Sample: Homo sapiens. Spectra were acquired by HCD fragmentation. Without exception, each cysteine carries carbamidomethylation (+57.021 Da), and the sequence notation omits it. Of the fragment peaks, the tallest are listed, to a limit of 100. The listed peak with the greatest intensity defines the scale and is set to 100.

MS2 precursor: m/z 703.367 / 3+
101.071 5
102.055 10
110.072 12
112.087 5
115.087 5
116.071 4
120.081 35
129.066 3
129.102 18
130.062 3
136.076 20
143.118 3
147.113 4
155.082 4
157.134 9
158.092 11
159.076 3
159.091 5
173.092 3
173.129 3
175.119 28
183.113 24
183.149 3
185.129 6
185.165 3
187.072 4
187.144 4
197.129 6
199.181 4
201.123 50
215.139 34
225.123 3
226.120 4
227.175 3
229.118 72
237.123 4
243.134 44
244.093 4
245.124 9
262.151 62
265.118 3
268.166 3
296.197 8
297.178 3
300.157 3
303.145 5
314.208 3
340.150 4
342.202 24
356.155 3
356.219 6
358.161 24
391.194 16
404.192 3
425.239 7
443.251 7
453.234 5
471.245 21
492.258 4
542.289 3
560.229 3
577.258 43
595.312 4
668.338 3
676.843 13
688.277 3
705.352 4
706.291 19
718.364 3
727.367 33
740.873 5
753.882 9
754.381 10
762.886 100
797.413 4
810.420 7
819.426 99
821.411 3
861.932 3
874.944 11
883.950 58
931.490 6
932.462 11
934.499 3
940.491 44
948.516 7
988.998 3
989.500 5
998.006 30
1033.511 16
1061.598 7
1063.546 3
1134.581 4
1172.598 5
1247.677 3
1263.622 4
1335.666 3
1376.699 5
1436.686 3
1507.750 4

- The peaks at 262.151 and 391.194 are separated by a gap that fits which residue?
  Difference 129.043, in line with glutamate (E) (residue mass 129.043).

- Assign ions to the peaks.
  175.119 (y1), 262.151 (y2), 391.194 (y3), 577.258 (y5), 932.462 (y8), 1033.511 (y9), 595.312 (y10²⁺), 676.843 (y11²⁺), 727.367 (y12²⁺), 762.886 (y13²⁺), 819.426 (y14²⁺), 883.950 (y15²⁺), 940.491 (y16²⁺), 998.006 (y17²⁺), 229.118 (b2), 342.202 (b3), 471.245 (b4), 158.092 (y1-NH3), 245.124 (y2-NH3), 560.229 (y5-NH3), 1172.598 (y10-NH3), 718.364 (y12-H2O²⁺), 1507.750 (y13-NH3), 753.882 (y13-H2O²⁺), 810.420 (y14-H2O²⁺), 874.944 (y15-H2O²⁺), 931.490 (y16-H2O²⁺), 988.998 (y17-H2O²⁺), 989.500 (y17-NH3²⁺), 453.234 (b4-H2O), 201.123 (a2), 314.208 (a3), 443.251 (a4), 155.082 (int. AT-H2O), 157.134 (int. IA-CO), 159.076 (int. EG-CO), 173.092 (int. AT), 185.129 (int. IA), 187.072 (int. EG), 187.144 (int. TL-CO), 197.129 (int. TL-H2O), 199.181 (int. LL-CO), 215.139 (int. TL), 225.123 (int. LE-H2O), 227.175 (int. LL), 237.123 (int. TY-CO), 243.134 (int. LE), 265.118 (int. TY), 300.157 (int. LEG), 340.150 (int. DLE-H2O), 356.219 (int. LEI), 358.161 (int. DLE), 492.258 (int. ATYR), 102.055 (Imm-E), 112.087 (Imm-R-NH3), 136.076 (Imm-Y), 754.381 (y13-H2O²⁺+i)

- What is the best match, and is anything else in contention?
  LDLEIATYRTLLEGEESR (secure, 99%)